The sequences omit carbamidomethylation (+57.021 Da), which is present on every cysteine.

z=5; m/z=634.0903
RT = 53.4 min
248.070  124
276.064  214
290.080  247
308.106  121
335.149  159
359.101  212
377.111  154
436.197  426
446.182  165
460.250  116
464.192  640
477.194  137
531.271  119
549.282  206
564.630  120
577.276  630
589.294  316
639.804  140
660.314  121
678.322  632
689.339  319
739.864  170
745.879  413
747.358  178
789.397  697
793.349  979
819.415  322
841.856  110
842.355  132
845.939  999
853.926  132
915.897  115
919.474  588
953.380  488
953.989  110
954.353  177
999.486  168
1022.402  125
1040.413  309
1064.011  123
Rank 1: TVYCNVHKHEPLVLFCESCDT(fo)LTCR
Conf.: tentative
Other candidates: TVYCNVHKHEPLVLFCESCDTLT(fo)CR - doubtful
Protein: Transcription intermediary factor 1-beta (TRIM28, Q13263); Residues: 206-230
Fragment ions, taking the likeliest candidate: y_2 (335.149) | y_3 (436.197) | y_4 (549.282) | y_5 (678.322) | y_6 (793.349) | y_7 (953.380) | y_7(2+) (477.194) | y_8 (1040.413) | b_12(2+) (739.864) | b_13(2+) (789.397) | b_14(2+) (845.939) | b_15(2+) (919.474) | b_16(2+) (999.486) | b_17(2+) (1064.011) | y_4-H2O (531.271) | y_5-H2O (660.314) | y_8-H2O (1022.402) | int SC (248.070) | int CD (276.064) | int CE (290.080) | int FC (308.106) | int CES-H2O (359.101) | int CES (377.111)

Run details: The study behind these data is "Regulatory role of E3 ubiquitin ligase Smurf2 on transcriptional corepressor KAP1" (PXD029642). Taxonomy: Homo sapiens. Experimental condition: strain: HEK293T; material: cells; genotype: FLAG-KAP1 overexpression. The protease here was trypsin. Precursors were fragmented using HCD; instrument: Q Exactive.